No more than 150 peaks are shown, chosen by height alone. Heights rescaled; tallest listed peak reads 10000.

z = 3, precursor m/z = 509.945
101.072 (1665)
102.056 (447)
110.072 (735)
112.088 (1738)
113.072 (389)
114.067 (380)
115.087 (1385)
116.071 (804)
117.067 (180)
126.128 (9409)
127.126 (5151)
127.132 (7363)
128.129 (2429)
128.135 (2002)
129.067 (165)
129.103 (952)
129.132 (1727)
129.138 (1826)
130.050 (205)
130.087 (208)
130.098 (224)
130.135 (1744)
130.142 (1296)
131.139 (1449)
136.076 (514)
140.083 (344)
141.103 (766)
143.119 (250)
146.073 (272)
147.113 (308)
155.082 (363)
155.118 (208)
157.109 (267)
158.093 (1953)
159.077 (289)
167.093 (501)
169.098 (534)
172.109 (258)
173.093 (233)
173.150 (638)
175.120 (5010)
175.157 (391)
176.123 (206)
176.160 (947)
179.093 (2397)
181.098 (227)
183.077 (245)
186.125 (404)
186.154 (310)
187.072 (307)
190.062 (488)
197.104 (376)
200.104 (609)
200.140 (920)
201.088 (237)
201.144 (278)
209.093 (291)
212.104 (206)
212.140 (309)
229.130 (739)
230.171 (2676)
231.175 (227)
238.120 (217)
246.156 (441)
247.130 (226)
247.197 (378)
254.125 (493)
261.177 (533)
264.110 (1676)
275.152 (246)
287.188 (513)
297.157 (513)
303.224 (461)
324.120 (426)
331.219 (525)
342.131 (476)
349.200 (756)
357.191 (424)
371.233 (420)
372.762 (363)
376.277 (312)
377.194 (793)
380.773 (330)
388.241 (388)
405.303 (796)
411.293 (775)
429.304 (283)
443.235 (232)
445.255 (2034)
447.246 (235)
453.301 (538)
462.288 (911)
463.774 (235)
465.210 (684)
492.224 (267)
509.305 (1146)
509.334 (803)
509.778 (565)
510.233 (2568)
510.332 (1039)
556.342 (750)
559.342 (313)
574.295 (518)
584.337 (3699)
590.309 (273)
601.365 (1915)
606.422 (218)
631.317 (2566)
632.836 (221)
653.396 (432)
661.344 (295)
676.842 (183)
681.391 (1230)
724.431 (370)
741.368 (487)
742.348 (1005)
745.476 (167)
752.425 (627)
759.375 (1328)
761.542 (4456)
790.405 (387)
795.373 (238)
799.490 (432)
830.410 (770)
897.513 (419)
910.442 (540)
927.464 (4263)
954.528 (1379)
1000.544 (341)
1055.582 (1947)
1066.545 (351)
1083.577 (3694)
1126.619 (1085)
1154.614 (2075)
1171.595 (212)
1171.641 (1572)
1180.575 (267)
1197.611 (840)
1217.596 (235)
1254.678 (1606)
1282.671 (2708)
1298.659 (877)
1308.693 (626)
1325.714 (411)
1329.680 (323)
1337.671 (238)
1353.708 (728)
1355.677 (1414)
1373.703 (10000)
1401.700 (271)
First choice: (+229.16)-TGGRPAQGEAQAR
Probability: 99%
Molecular formula: C59[13C]4H107N22[15N]O21
Matched intensity: 60%
Bond coverage: 11 of 12
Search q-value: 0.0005
Protein match: Dual-specificity RNA pseudouridine synthase RluF (rsuA1, Q0KA13)
Observed mass: 1526.813 Da
Explained peaks:
101.072	imm Q
102.056	imm E
112.088	imm R-17
126.128	reporter
127.126	reporter
127.132	reporter
128.129	reporter
128.135	reporter
129.132	reporter
129.138	reporter
130.135	reporter
130.142	reporter
131.139	reporter
141.103	internal-PA-28
157.109	y1-18
158.093	y1-17
159.077	internal-GE-28
169.098	internal-PA
172.109	internal-AQ-28
173.093	internal-EA-28
175.120	y1
176.123	y1 M+1
183.077	internal-EA-18
187.072	internal-GE
200.104	internal-AQ
201.088	internal-EA
229.130	y2-17
230.171	intact tag
231.175	intact tag M+1
246.156	y2
297.157	internal-PAQ
303.224	a1
331.219	b1
357.191	y3-17
388.241	b2
574.295	y5
584.337	b4-17
590.309	y12-18^2
601.365	b4
631.317	y6
632.836	b11-18^2
681.391	b5-17
741.368	y7-18
742.348	y7-17
752.425	b6-17
759.375	y7
830.410	y8
897.513	b7
910.442	y9-17
927.464	y9
954.528	b8
1055.582	a9
1066.545	b9-17
1083.577	b9
1126.619	a10
1154.614	b10
1180.575	y12-17
1197.611	y12
1254.678	a11
1282.671	b11
1325.714	a12
1353.708	b12

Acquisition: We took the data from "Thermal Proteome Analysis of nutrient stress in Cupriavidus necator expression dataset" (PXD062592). Taxonomy: Cupriavidus necator H16. Sample conditions: strain: H16; material: cells. The protease used was trypsin. Tandem mass spectra were obtained on Q Exactive. These are deconvoluted peaks, so an ion of higher charge, the precursor included, can appear at its 1+ m/z.